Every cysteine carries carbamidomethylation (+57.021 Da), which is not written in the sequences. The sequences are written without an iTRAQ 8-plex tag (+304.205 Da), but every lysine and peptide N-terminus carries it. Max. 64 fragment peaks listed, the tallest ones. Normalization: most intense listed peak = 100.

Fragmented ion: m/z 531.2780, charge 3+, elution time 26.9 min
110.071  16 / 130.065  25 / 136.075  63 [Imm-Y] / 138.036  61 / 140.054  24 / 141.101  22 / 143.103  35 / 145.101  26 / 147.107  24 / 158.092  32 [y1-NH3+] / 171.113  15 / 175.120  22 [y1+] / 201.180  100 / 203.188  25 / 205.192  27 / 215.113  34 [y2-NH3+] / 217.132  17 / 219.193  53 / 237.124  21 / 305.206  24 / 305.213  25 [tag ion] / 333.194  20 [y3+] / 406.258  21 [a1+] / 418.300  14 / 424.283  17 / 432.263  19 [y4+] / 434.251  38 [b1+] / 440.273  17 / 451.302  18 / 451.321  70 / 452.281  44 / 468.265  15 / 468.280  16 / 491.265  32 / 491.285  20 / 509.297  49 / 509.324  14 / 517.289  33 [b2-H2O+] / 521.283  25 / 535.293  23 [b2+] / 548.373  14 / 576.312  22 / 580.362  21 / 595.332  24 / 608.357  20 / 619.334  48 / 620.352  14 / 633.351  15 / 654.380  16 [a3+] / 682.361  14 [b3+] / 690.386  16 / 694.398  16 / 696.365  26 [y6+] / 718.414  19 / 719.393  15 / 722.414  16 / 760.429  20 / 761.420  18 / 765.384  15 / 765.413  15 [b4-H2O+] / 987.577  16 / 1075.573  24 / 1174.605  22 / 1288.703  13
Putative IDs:
#1 ETFTLTYVTGR - 99%
Elemental formula: C65[13C]7H114N17[15N]O22
Theoretical neutral mass: 1590.8560 Da
Bond coverage: 7 of 10
Observed mass: 1590.812 Da

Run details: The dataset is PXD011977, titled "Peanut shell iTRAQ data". The sample originates from Arachis hypogaea. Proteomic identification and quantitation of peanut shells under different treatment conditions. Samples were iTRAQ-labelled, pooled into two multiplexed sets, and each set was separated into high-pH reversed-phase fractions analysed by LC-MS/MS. The sample: run type: fraction series; material: shell; extract: high-pH reversed-phase peptide fraction; itraq channels: mixed treatment conditions. The proteins underwent trypsin digestion. Data acquired on TripleTOF 5600.